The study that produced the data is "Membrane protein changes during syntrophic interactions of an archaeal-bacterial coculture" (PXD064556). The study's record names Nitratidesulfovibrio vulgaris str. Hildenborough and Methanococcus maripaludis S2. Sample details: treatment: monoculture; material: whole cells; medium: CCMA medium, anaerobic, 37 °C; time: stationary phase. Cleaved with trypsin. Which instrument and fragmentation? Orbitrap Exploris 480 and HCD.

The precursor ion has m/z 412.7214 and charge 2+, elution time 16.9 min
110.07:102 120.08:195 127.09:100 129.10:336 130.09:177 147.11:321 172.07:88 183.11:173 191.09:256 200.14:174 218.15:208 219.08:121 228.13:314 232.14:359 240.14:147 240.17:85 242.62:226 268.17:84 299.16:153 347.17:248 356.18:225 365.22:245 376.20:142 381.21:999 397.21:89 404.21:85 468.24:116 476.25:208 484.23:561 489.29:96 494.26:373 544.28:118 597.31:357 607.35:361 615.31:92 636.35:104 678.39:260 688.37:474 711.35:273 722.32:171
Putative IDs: {"LNLHDGR": 0.99}
Molecular formula: C34H57N13O11
Theoretical neutral mass: 823.4300 Da
Intensity explained: 33%
Cleavages seen: 5 of 6
From protein: Small ribosomal subunit protein eS4 (rps4e, P62428)
Protein positions: 138-144
Taxon: Methanococcus maripaludis
Measured neutral mass: 823.428 Da
Specificity: one end was not made by the enzyme
Order not shown by the fragments: G6-R7
Interpreted peaks:
110.07 102 imm. H
120.08 195 unknown
127.09 100 unknown
129.10 336 unknown
130.09 177 unknown
147.11 321 unknown
172.07 88 unknown
183.11 173 unknown
191.09 256 unknown
200.14 174 a2
218.15 208 unknown
219.08 121 unknown
228.13 314 b2
232.14 359 y2
240.14 147 unknown
240.17 85 unknown
242.62 226 y4(2+)
268.17 84 unknown
299.16 153 y5(2+)
347.17 248 y3
356.18 225 y6(2+)
365.22 245 unknown
376.20 142 unknown
381.21 999 unknown
397.21 89 unknown
404.21 85 prec-NH3(2+)
468.24 116 unknown
476.25 208 unknown
484.23 561 y4
489.29 96 unknown
494.26 373 unknown
544.28 118 unknown
597.31 357 y5
607.35 361 unknown
615.31 92 unknown
636.35 104 unknown
678.39 260 unknown
688.37 474 unknown
711.35 273 y6
722.32 171 unknown